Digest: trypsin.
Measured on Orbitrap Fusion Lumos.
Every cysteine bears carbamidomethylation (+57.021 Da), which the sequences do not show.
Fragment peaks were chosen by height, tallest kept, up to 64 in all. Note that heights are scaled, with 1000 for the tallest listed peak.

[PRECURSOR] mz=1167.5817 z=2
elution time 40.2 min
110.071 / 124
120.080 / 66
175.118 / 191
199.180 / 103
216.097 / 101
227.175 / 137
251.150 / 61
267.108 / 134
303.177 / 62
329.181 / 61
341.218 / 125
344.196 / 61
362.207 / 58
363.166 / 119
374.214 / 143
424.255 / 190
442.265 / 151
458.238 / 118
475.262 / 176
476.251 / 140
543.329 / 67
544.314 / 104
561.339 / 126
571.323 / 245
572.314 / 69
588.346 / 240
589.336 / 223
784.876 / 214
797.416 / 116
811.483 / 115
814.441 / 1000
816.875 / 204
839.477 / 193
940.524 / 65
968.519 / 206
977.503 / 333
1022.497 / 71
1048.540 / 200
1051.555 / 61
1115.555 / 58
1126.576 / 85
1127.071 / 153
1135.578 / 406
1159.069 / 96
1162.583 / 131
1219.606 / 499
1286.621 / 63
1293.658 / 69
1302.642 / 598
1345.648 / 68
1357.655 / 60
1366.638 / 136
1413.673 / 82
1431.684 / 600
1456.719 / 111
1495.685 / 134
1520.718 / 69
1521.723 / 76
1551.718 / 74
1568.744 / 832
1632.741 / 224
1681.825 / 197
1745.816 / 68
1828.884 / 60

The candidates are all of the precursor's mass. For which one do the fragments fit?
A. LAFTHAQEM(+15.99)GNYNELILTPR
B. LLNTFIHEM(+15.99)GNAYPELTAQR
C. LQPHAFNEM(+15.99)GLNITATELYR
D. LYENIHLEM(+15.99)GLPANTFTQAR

Candidate B. The matched b and y ions number 1 for A, 25 for B, 1 for C and 3 for D.

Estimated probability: 0.99
Interpreted peaks: {"y1": 175.118, "y2": 303.177, "y3": 374.214, "y4": 475.262, "y5": 588.346, "y7": 814.441, "y8": 977.503, "y9": 1048.540, "y10": 1162.583, "y11": 1219.606, "y12": 1366.638, "y13": 1495.685, "y14": 1632.741, "y14++": 816.875, "y15": 1745.816, "b2": 227.175, "b3": 341.218, "b4": 442.265, "b5": 589.336, "b7": 839.477, "b8": 968.519, "b9": 1115.555, "b11": 1286.621, "b12": 1357.655, "b13": 1520.718, "y4-NH3": 458.238, "y7-NH3": 797.416, "y12-CH4SO": 1302.642, "y13-CH4SO": 1431.684, "y14-CH4SO": 1568.744, "y14-CH4SO++": 784.876, "y15-CH4SO": 1681.825, "y16-CH4SO": 1828.884, "b4-H2O": 424.255, "b5-H2O": 571.323, "b9-CH4SO": 1051.555, "b12-CH4SO": 1293.658, "b13-CH4SO": 1456.719, "a2": 199.180, "a5": 561.339, "a7": 811.483, "a8": 940.524, "prec-CH4SO++": 1135.578, "prec-NH3++": 1159.069, "int NT": 216.097, "int IH": 251.150, "int HE": 267.108, "int LNT": 329.181, "int TFI-H2O": 344.196, "int TFI": 362.207, "int NTF": 363.166, "int LNTF": 476.251, "imm(H)": 110.071, "imm(F)": 120.080, "b13 isotope": 1521.723}